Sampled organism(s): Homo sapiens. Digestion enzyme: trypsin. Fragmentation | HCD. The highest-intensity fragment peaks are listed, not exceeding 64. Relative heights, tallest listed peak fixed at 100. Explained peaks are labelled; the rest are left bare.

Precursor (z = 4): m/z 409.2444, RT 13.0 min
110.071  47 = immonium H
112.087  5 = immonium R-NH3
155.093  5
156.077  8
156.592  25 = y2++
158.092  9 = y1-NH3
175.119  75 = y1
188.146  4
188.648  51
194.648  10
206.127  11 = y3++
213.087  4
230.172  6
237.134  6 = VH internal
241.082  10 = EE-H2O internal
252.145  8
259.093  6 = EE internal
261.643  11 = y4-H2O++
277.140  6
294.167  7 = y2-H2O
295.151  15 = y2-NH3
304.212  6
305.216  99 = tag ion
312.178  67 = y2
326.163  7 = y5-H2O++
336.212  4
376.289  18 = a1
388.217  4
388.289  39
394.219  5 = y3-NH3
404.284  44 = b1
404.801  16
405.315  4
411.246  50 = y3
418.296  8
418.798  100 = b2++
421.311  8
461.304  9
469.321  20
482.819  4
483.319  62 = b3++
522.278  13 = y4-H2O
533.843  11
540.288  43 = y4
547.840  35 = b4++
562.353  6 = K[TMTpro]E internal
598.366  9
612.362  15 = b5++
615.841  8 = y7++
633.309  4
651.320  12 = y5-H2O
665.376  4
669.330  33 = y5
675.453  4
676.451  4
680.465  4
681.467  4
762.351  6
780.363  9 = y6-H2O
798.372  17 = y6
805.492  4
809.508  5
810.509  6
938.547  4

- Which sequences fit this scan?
  [TMTpro]-VK[TMTpro]EEEVHR
Confidence: very high

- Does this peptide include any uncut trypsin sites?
  Yes; the enzyme missed 1, after K2.

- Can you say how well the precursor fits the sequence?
  m/z calculated: 409.2434. Resulting error: +2.5 ppm.

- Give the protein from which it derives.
  Golgin subfamily B member 1 (GOLGB1, Q14789), residues 2636 to 2643.